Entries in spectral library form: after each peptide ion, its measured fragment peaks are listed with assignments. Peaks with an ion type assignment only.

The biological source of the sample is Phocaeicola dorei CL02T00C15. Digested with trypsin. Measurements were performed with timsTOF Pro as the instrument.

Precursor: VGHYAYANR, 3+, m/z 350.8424
266.160 | 72 <a3>,
272.131 | 69 <y2-NH3>,
289.162 | 202 <y2>,
294.158 | 335 <b3>,
358.149 | 261 <internal-GHY>,
360.200 | 589 <y3>,
372.165 | 68 <internal-HYA>,
429.187 | 167 <internal-GHYA>,
429.224 | 105 <a4>,
457.225 | 125 <b4>,
506.229 | 105 <y4-NH3>,
523.261 | 623 <y4>,
528.258 | 196 <b5>,
594.300 | 609 <y5>,
757.359 | 999 <y6>
Probability: 99%

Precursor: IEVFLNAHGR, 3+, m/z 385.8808
243.132 | 68 <b2>,
261.158 | 52 <internal-FL>,
277.643 | 94 <y5++>,
323.144 | 48 <internal-NAH>,
334.183 | 82 <y6++>,
342.204 | 37 <b3>,
352.178 | 37 <y3-NH3>,
358.174 | 79 <internal-EVF-H2O>,
369.197 | 100 <y3>,
376.185 | 92 <internal-EVF>,
407.719 | 162 <y7++>,
423.208 | 53 <y4-NH3>,
440.234 | 258 <y4>,
448.740 | 37 <y8-NH3++>,
491.260 | 50 <b9++>,
513.267 | 83 <y9-NH3++>,
537.259 | 163 <y5-NH3>,
554.280 | 999 <y5>,
650.343 | 77 <y6-NH3>,
667.366 | 704 <y6>,
797.406 | 107 <y7-NH3>,
814.429 | 528 <y7>
Probability: 99%